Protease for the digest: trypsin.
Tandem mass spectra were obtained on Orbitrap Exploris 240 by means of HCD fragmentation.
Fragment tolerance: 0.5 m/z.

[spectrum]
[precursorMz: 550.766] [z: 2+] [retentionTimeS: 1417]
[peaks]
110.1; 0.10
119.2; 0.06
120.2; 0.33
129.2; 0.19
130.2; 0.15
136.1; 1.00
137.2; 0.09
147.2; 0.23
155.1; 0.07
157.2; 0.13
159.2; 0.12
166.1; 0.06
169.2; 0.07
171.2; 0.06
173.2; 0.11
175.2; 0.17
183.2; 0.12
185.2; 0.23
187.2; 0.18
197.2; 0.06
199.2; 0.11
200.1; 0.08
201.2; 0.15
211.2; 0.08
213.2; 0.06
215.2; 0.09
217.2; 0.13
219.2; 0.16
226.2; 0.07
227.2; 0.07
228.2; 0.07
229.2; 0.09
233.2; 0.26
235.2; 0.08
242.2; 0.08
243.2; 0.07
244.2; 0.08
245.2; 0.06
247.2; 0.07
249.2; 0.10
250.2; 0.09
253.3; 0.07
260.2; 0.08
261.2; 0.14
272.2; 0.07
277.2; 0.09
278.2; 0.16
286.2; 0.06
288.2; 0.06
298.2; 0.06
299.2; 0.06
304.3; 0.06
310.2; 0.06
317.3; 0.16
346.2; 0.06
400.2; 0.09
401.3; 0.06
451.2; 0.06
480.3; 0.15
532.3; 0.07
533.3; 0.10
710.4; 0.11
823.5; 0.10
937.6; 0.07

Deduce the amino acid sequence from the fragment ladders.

Precursor m/z 550.766, charge 2+, neutral mass 1099.517 Da.

Beginning at water plus a proton (19.018), read the y ions from the C-terminus:
y1 147.2: +128.2 = K/Q
y2 260.2: +113.0 = L/I
y3 317.3: +57.1 = G
y4 480.3: +163.0 = Y
y6 710.4: +230.1 = a gap that fits D + D, or E + T, or M + V (order open)
y7 823.5: +113.1 = L/I
Last y -> MH+ (whole peptide): 277.0 = a gap that fits N + Y (order open)

The steps fix [gap 277.0]L[gap 230.1]YGL(K/Q), where a mass stands for residues that they leave open. L = Leu or Ile.

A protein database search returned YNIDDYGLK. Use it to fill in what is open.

The gap of 277.0 is YN, calculated 277.106.
The gap of 230.1 is DD, calculated 230.054.
Total: 1099.519 Da calculated, 1099.517 Da from the precursor.

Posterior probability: 99%
Interpreted peaks: 129.2 (y1-H2O) | 147.2 (y1) | 242.2 (y2-H2O) | 260.2 (y2) | 261.2 (b2-NH3) | 278.2 (b2) | 298.2 (y5^2+) | 299.2 (y3-H2O) | 317.3 (y3) | 480.3 (y4) | 710.4 (y6) | 823.5 (y7)